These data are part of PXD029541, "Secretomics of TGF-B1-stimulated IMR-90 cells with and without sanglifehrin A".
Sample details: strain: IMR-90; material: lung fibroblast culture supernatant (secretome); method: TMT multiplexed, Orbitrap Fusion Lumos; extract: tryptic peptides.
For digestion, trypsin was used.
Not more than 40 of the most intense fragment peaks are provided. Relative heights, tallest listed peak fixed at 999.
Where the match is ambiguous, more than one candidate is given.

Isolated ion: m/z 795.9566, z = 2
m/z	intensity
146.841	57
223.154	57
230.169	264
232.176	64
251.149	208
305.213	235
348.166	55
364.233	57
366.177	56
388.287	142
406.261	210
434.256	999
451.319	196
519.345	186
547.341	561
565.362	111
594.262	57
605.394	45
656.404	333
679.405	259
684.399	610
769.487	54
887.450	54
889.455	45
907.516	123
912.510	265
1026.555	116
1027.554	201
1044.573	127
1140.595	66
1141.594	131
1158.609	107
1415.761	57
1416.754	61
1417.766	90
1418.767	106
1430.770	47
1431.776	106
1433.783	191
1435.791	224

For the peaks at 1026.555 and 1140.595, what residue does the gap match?
The two peaks differ by 114.040; this matches asparagine (N), residue mass 114.043.

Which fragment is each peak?
y1 +K(tmtpro) (451.319), y2 +N (565.362), y3 +N (679.405), y5 +LD (907.516), y6 +H (1044.573), b1 +(tmtpro)-E (434.256), b2 +L (547.341), b3 +H (684.399), b5 +LD (912.510), b6 +N (1026.555), b7 +N (1140.595), y6-NH3 (1027.554), a1 (406.261), a2 (519.345), a3 (656.404), internal LH-CO (223.154), internal LH (251.149), internal LHL (364.233), internal HLD (366.177), intact tag (305.213)

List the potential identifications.
(tmtpro)-ELHLDNNK(tmtpro) 99%

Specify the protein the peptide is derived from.
Biglycan (BGN, P21810), residues 281 to 288; number of other genes with the same peptide: 1.

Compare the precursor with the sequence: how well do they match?
The computed m/z is 795.9584; the error is therefore -2.3 ppm.

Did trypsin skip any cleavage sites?
No missed cleavages.

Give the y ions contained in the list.
y1, y2, y3, y5 and y6.